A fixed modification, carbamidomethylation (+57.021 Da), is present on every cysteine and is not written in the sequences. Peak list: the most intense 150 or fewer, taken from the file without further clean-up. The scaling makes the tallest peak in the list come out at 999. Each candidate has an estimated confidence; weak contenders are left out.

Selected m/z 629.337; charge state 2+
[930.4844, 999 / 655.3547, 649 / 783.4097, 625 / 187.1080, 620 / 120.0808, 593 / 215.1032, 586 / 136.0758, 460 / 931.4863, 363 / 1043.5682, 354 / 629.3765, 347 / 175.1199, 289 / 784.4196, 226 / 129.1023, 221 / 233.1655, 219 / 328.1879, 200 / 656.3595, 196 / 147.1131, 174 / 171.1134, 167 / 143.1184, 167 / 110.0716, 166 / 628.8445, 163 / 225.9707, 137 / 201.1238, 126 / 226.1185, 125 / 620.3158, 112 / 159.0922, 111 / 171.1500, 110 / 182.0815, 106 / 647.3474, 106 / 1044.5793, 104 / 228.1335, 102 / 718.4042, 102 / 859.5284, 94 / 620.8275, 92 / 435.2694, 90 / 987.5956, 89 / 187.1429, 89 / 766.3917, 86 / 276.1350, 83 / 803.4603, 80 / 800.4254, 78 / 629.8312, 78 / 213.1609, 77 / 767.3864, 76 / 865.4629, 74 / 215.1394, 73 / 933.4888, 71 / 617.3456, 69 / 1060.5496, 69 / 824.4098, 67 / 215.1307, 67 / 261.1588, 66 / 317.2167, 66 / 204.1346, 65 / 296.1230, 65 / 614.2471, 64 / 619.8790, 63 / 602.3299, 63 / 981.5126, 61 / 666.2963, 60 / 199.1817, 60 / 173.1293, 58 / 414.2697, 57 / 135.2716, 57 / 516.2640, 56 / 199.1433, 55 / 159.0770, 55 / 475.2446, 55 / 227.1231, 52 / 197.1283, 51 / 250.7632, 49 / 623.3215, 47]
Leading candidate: DVIFQGYFIR (confidence 99%)
Modified residues: none | Monoisotopic mass: 1256.6554 Da | Explained intensity: 59% | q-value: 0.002 | Observed mass: 1256.659 Da | Order not fixed by the main ion series: D1-V2, G6-Y7, F8-I9
Explained peaks:
mz,ion
175.1199,y1
435.2694,y3
655.3547,y5
783.4097,y6
930.4844,y7
1043.5682,y8
215.1032,b2
328.1879,b3
766.3917,y6-NH3
187.1080,a2
620.8275,parent-NH3++
213.1609,int VI
233.1655,int IF-CO
261.1588,int IF
276.1350,int FQ
120.0808,imm. F
136.0758,imm. Y
656.3595,y5 M+1
784.4196,y6 M+1
931.4863,y7 M+1
1044.5793,y8 M+1

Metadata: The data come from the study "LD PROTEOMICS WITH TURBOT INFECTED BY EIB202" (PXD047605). Derived from Scophthalmus maximus. The sample: material: liver lipid droplets; time: 48 hours post-injection; treatment: PBS injection (control). Protease used: trypsin. For these measurements the instrument was Q Exactive HF and fragmentation was done by HCD.